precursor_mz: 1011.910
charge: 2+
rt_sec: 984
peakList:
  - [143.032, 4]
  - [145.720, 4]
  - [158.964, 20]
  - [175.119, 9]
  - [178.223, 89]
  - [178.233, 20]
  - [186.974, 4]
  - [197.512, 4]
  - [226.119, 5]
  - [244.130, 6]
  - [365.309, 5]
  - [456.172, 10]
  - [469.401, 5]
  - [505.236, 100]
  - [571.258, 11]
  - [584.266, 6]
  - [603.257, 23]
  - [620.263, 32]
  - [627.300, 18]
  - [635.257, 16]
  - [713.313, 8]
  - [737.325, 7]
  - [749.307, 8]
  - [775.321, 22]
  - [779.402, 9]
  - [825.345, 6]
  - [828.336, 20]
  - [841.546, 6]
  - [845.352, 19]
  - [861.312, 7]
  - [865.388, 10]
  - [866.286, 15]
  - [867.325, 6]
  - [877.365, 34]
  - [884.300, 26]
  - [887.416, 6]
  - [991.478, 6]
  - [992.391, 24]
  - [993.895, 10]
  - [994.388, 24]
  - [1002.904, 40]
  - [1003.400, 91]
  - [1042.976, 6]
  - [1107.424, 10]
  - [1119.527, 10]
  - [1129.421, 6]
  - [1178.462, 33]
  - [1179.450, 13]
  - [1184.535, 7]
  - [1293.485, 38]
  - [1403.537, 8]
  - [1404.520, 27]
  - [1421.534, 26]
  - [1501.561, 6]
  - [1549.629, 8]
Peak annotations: 175.12 y1 | 244.13 internal-DK | 456.17 b4-H2O | 505.24 y5 | 584.27 b5-H2O | 620.26 y6 | 713.31 b6-NH3 | 749.31 y7 | 775.32 y14 2+ | 828.34 b7-NH3 | 845.35 b7 | 877.37 y8 | 992.39 y9 | 1002.90 precursor-H2O 2+ | 1003.40 precursor-NH3 2+ | 1107.42 y10 | 1129.42 b10-NH3 | 1178.46 y11 | 1293.49 y12 | 1403.54 b12 | 1404.52 y13-NH3 | 1421.53 y13 | 1501.56 b13-NH3 | 1549.63 y14
Leading candidate: QTEDKQDADDQEN[Deamidated]GSGER
Estimated probability: 99%
Could also be: n/a
PTMs: deamidation on N13; Elemental formula: C76H119N25O40; Calculated mass: 2021.8046 Da; Matched intensity: 60%; Cleavages seen: 11 of 17; Source protein: Guanine nucleotide-binding protein-like 3 (Gnl3, Q8CI11); Position in protein: 471-488; Taxon: Mus musculus; Order not shown by the fragments: Q1-D4, G14-E17

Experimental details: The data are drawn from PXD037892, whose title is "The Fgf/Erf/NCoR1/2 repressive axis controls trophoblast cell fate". The sample under study is from Mus musculus. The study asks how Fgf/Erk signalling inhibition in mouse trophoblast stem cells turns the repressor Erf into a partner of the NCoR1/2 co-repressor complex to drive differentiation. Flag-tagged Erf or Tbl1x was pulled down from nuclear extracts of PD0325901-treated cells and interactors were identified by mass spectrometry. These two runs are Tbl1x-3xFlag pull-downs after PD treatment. Sample details: strain: TSGFP trophoblast stem cell line; material: trophoblast stem cells; genotype: Tbl1x-3xFlag overexpression; treatment: PD0325901; dose: 3 µM; extract: anti-FLAG co-immunoprecipitation of nuclear extract, on-bead digest; method: Orbitrap Fusion Lumos. Proteins were subjected to digestion with trypsin. The experiment used HCD for fragmentation.